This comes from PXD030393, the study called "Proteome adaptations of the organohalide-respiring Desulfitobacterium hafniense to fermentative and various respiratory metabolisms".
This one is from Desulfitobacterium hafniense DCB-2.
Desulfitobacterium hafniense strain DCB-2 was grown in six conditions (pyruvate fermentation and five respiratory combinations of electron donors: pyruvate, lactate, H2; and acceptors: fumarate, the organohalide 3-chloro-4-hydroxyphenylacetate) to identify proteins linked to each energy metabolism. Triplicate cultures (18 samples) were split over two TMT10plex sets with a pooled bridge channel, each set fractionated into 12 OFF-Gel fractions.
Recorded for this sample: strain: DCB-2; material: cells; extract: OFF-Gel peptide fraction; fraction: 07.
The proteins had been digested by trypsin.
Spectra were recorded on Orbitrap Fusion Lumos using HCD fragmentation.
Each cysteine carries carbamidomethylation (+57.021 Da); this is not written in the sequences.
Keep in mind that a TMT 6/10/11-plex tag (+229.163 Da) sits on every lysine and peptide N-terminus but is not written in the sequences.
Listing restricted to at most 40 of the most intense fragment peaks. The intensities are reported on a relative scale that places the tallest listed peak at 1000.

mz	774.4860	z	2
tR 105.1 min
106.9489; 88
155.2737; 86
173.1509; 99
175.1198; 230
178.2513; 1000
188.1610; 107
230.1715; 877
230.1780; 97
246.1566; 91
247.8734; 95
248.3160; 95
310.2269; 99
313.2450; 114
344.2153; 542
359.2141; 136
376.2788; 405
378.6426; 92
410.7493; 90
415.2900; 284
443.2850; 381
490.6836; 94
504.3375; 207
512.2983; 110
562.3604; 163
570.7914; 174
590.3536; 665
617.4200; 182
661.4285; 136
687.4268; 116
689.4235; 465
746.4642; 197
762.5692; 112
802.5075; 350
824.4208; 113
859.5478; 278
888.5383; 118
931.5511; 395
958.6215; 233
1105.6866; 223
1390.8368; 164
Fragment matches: 376.2788 -> y1 +K, 504.3375 -> y2 +Q, 617.4200 -> y3 +L, 746.4642 -> y4 +E, 859.5478 -> y5 +L, 958.6215 -> y6 +V, 1105.6866 -> y7 +F, 344.2153 -> b1 +N, 443.2850 -> b2 +V, 590.3536 -> b3 +F, 689.4235 -> b4 +V, 802.5075 -> b5 +L, 931.5511 -> b6 +E, 415.2900 -> a2, 562.3604 -> a3, 661.4285 -> a4, 230.1715 -> whole tag
Interpretation: NVFVLELQK - near certain
Modifications: only the fixed ones
Explained intensity: 63%
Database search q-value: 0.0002